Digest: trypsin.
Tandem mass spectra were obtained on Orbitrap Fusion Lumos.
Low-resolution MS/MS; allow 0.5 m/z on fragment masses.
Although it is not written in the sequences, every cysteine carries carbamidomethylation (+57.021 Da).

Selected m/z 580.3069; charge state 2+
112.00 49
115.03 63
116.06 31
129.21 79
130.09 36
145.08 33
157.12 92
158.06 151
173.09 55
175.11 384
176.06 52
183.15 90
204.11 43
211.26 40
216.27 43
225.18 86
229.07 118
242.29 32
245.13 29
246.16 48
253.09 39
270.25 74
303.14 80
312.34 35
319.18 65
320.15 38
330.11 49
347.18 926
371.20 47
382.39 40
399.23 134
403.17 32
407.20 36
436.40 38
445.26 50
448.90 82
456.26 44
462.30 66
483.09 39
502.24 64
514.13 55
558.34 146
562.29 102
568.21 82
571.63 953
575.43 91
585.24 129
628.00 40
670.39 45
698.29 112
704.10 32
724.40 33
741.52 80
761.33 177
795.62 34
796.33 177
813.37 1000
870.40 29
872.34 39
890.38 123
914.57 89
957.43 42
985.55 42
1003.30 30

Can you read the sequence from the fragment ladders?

Precursor record: m/z 580.3069 | charge 2+ | neutral mass 1158.599 Da.

y series, read from the C-terminus, starting from water plus a proton (19.018):
y1 175.11: +156.09 = R
y2 246.16: +71.05 = A
y3 347.18: +101.02 = T
y4 462.30: +115.12 = D
y5 575.43: +113.13 = L/I
y? 761.33: +185.90 = a gap, perhaps W, or A + D, or E + G, or S + V
y? 890.38: +129.05 = E
Gap between the last y ion and the whole peptide (MH+): 269.23 = a gap, perhaps L/I + R

The b ladder begins at 1.007 (a proton) and is read from the N-terminus:
b2 270.25: +269.24 = a gap, perhaps L/I + R
b3 399.23: +128.98 = E
b4 456.26: +57.03 = G
b5 585.24: +128.98 = E
b6 698.29: +113.05 = L/I
b7 813.37: +115.08 = D
b8 914.57: +101.20 = T
Gap from the last b ion to MH+ - H2O: 227.03 = a gap, perhaps A + R, or K/Q + V, or L/I + N

Combined: (269.24 Da)EGELDTAR. These steps give only the mass of each gap. Any L could be I.

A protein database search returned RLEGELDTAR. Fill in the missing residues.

RL accounts for the 269.24 gap (calc. 269.185).
The peptide's calculated mass is 1158.599 Da.

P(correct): 99%
Fragment ions: a1 (129.21) | y1-H2O (157.12) | y1-NH3 (158.06) | y1 (175.11) | y2-NH3 (229.07) | a2 (242.29) | y2 (246.16) | b2-NH3 (253.09) | b2 (270.25) | y3-NH3 (330.11) | y3 (347.18) | a3 (371.20) | b3 (399.23) | y4-NH3 (445.26) | b4 (456.26) | y4 (462.30) | y9 2+ (502.24) | y5-NH3 (558.34) | b5-NH3 (568.21) | parent-H2O 2+ (571.63) | y5 (575.43) | b5 (585.24) | a6 (670.39) | b6 (698.29) | y7 (761.33) | b7-NH3 (796.33) | b7 (813.37) | y8-H2O (872.34) | y8 (890.38) | b8 (914.57) | a9 (957.43)